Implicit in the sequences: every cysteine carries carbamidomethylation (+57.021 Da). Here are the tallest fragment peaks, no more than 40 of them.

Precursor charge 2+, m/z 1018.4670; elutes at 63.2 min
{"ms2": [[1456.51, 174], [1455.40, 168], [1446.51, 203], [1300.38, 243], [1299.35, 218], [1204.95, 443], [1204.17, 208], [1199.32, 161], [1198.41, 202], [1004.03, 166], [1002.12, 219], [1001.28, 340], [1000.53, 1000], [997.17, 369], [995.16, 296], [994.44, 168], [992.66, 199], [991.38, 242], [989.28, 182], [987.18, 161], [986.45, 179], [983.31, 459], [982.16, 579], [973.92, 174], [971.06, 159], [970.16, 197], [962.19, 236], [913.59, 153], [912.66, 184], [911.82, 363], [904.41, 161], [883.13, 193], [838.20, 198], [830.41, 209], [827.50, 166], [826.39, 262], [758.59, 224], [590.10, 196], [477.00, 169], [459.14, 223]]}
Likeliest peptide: [Acetyl]-ADTFLFTSESVNEGHPDK - 90%
Modified residues: acetylation on the N-terminus
Theoretical neutral mass: 2034.9171 Da
Precursor mass error: +1.2 ppm
Precursor neutral mass: 2034.919 Da
Order taken from the database: A1-D2, T3-F4, S8-E9, S10-K18
Ions assigned: 459.14 [b4-H2O], 477.00 [b4], 590.10 [b5], 838.20 [b7], 904.41 [y16 2+], 982.16 [y9], 983.31 [y9 13C], 1198.41 [y11], 1199.32 [y11 13C], 1299.35 [y12], 1446.51 [y13]

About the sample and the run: The protease used was trypsin. MS/MS fragmentation: CID. Low-resolution MS/MS; allow 0.5 m/z on fragment masses.